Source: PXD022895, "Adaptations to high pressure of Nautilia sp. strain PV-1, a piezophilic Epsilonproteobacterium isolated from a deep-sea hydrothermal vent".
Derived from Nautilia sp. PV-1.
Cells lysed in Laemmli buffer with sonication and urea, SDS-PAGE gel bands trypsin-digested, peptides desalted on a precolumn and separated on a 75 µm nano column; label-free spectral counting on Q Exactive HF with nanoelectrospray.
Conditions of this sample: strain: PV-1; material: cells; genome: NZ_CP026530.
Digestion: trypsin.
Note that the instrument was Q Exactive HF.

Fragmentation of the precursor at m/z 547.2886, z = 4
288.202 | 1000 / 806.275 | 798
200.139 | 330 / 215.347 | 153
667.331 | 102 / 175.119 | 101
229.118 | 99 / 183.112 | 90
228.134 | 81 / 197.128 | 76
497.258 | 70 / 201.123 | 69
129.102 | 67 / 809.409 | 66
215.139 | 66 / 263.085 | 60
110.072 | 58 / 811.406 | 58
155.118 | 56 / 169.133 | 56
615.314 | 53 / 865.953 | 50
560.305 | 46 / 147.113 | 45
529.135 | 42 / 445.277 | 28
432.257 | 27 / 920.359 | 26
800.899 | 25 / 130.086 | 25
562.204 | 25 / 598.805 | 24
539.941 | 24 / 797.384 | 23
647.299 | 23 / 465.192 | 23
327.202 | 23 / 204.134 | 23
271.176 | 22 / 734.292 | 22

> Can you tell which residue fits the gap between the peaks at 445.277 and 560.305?
The gap is 115.028, which matches aspartate (D), residue mass 115.027.

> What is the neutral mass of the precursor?
The value is 2185.125 Da, the product of (m/z − 1.00728) and 4.

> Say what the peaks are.
* 147.113 = y_1
* 445.277 = y_4
* 560.305 = y_5
* 811.406 = y_7
* 598.805 = y_11(2+)
* 667.331 = y_12(2+)
* 809.409 = y_15(2+)
* 539.941 = y_15(3+)
* 865.953 = y_16(2+)
* 228.134 = b_2
* 327.202 = b_3
* 129.102 = y_1-H2O
* 130.086 = y_1-NH3
* 201.123 = y_2-NH3
* 800.899 = y_15-NH3(2+)
* 200.139 = a_2
* 110.072 = immonium H

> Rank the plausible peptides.
NLVEINGIHGNTINHDVQAK, 0.99

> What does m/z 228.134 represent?
The signal at m/z 228.134 corresponds to b_2, namely the first 2 residues (NL), charge 1+.